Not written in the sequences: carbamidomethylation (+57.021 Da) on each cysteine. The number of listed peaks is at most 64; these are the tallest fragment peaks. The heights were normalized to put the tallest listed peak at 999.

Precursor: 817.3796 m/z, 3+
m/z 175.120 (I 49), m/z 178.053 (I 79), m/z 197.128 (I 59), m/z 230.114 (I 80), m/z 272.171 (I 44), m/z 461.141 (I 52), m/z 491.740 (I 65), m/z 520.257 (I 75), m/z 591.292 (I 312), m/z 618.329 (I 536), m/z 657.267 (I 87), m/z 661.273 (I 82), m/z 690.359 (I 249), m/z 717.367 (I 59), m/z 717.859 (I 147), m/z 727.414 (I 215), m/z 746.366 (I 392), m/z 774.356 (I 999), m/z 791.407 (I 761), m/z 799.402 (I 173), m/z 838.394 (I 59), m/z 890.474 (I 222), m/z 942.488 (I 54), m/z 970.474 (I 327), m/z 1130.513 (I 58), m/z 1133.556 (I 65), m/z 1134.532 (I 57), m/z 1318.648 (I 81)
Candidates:
#1 RQECSIPVCGQ(deam)DQVTVAM(ox)TPR isolated at M+1 [60%]
#2 RQECSIPVCGQDQ(deam)VTVAM(ox)TPR isolated at M+1 [30%]
Source protein: Prothrombin (F2, P00734) | Residues: 178-198 | Taxon: Homo sapiens
Fragment matches for the first candidate: y1 175.120, PV internal 197.128, y2 272.171, y4 520.257, y5 591.292, b5 661.273, y6 690.359, y7-CH4SO 727.414, a6 746.366, b6 774.356, y7 791.407, y15(2+) 838.394, y8 890.474, a8 942.488, b8 970.474, b9 1130.513, y10 1133.556

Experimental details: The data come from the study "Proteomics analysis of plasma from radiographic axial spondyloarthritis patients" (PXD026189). Species of origin: Homo sapiens. The enzyme used for digestion was trypsin. Measurements were performed with Q Exactive HF as the instrument.